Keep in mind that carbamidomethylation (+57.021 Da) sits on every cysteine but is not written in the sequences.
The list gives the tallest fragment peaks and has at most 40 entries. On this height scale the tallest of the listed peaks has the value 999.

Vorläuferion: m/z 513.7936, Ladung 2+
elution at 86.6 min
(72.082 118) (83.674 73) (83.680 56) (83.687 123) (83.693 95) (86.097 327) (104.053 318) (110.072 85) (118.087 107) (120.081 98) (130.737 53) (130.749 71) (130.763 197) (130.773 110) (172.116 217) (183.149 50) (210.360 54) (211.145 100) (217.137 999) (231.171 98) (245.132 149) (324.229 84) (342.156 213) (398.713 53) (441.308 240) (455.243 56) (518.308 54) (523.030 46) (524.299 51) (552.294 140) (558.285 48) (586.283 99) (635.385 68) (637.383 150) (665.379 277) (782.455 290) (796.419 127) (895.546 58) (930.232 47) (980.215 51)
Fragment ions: 118.087 -> y1 | 231.171 -> y2 | 441.308 -> y4 | 635.385 -> y6 | 782.455 -> y7 | 895.546 -> y8 | 245.132 -> b2 | 586.283 -> b5 | 796.419 -> b7 | 398.713 -> b7^2 | 217.137 -> a2 | 558.285 -> a5 | 183.149 -> int. PL-CO | 211.145 -> int. PL | 324.229 -> int. PLL | 342.156 -> int. FGH | 455.243 -> int. LFGH | 72.082 -> imm. V | 86.097 -> imm. L/I | 104.053 -> imm. M | 110.072 -> imm. H | 120.081 -> imm. F
Best hit: MLFGHPLLV
How sure: confident
Formula: C50H79N11O10S; Precursor error: -0.5 ppm; Bond coverage: 6 of 8; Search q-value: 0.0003

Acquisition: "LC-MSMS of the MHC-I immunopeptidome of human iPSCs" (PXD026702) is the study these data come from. The specimen is from Homo sapiens. Keep in mind that nobody digested this sample with a protease before measuring it. MS/MS acquired on Q Exactive HF.